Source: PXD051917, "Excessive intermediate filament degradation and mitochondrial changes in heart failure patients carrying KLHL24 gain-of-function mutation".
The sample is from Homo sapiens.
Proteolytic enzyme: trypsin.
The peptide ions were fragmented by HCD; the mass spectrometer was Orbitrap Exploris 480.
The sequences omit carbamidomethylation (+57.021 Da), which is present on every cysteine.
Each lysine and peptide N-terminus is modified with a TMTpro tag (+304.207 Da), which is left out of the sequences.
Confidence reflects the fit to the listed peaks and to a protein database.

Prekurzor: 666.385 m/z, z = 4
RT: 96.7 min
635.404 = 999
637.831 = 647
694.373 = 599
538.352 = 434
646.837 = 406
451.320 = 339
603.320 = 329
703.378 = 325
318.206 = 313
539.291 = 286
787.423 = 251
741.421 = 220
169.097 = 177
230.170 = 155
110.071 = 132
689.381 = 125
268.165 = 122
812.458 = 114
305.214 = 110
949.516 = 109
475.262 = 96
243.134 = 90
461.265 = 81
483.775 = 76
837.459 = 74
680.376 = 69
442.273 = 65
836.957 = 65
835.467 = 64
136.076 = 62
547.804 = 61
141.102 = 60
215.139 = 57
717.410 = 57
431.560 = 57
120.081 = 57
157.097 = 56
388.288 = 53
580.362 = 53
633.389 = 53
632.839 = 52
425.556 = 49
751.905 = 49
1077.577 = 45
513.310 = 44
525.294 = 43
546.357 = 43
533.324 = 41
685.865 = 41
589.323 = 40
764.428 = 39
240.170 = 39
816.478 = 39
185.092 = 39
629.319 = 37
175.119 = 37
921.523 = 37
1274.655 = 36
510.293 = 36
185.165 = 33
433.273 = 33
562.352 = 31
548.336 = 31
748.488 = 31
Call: HALDAHQQSIPAVLEIPSK [high]
Monoisotopic mass: 2661.5099 Da
Cleavages seen: 16 of 18
Taxon: Homo sapiens
Precursor neutral mass: 2661.511 Da
Order taken from the database: L3-D4, L14-E15
Peaks accounted for:
110.07 → immonium H
141.10 → int(PA-CO)
157.10 → int(PS-CO)
169.10 → int(PA)
185.09 → int(PS)
215.14 → int(LE-CO)
243.13 → int(LE)
268.17 → int(PAV)
305.21 → intact tag
318.21 → y3 2+
431.56 → b9 3+
442.27 → b1
451.32 → y1
475.26 → b6 2+
510.29 → int(PAVLE)
513.31 → b2
538.35 → y2
539.29 → b7 2+
603.32 → b8 2+
635.40 → y3
637.83 → b9-H2O 2+
646.84 → b9 2+
694.37 → b10-H2O 2+
703.38 → b10 2+
717.41 → y17 3+
741.42 → b4
748.49 → y4
751.91 → b11 2+
787.42 → b12 2+
812.46 → b5
836.96 → b13 2+
837.46 → b13 2+ isotope
921.52 → a6
949.52 → b6
1077.58 → b7
1274.66 → b9-H2O